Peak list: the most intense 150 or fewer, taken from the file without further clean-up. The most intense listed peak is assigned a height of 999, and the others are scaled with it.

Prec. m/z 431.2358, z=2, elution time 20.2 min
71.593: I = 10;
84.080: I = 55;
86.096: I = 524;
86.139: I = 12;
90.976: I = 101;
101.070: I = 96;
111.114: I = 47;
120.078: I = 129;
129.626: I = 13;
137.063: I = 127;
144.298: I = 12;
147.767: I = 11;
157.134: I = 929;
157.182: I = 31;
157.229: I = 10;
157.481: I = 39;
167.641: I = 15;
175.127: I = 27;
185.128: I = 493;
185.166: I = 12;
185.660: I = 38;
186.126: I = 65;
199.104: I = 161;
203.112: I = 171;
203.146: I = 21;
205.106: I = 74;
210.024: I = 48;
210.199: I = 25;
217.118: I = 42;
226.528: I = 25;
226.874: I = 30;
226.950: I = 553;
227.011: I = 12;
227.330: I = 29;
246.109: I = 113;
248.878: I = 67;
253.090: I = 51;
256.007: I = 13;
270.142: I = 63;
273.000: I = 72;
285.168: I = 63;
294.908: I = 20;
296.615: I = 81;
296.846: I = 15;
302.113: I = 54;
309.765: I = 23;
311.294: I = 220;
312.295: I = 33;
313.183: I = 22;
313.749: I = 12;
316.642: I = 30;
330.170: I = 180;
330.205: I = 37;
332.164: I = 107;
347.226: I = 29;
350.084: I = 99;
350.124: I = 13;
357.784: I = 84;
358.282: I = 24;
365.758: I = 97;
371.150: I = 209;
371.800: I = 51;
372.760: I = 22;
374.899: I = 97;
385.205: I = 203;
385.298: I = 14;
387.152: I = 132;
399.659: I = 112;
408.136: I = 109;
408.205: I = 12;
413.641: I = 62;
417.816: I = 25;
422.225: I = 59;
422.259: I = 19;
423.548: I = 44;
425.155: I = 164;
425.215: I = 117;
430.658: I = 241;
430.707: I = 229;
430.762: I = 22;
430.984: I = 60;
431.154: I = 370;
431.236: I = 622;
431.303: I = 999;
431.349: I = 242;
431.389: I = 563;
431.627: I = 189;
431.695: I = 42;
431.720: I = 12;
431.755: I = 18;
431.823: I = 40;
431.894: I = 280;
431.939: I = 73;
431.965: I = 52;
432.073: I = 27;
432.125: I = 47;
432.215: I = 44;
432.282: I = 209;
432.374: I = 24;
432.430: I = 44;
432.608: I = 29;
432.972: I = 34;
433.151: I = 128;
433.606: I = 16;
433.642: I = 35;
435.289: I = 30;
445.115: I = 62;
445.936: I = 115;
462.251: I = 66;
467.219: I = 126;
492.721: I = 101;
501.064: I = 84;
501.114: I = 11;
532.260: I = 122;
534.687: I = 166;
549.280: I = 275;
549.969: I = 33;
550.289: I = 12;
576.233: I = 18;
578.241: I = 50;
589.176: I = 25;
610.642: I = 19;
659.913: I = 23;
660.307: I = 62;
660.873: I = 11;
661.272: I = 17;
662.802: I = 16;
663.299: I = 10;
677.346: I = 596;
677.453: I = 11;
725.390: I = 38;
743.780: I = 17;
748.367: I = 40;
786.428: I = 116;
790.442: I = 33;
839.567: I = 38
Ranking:
- ALQSDLSK (0.98)
Chemical formula: C36H64N10O14 | Calculated monoisotopic mass: 860.4603 Da | Mass error: -3.8 ppm | Bonds covered: 5 of 7 | Protein's organism: Haloferax mediterranei | Stretches of unproven order: L6-K8
Labelled peaks: y3 347.23, y4 462.25, y5 549.28, y6 677.35, y7 790.44, b2 185.13, b3 313.18, y2-NH3 217.12, y3-NH3 330.21, y5-NH3 532.26, y6-NH3 660.31, y6-H2O^2 330.17, a2 157.13, prec-H2O^2 422.23, prec^2 431.24, immonium K-NH3 84.08, immonium L/I 86.10, immonium Q 101.07, y5 13C 550.29

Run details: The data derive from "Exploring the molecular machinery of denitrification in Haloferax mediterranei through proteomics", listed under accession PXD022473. Biological source: Haloferax mediterranei ATCC 33500. The study characterises the membrane proteome of the haloarchaeon Haloferax mediterranei grown anaerobically with nitrate (denitrifying conditions). Membranes were solubilised with Triton X-100 into micelles, which were enriched for denitrification enzymes by two anion-exchange chromatography steps, and the crude extract and eluates were analysed by LC-MS/MS. Sample details: strain: R-4 (ATCC 33500); material: membrane fraction (detergent micelles); genotype: wild type; treatment: anaerobic with 50 mM nitrate (denitrifying); time: 6 days anaerobic incubation; medium: 20% salt water with 0.5% yeast extract; extract: Triton X-100 solubilised membrane proteins; method: reversed-phase peptide LC, positive ESI QTOF, Auto MS/MS. The proteins had been digested by trypsin. Fragmentation: CID.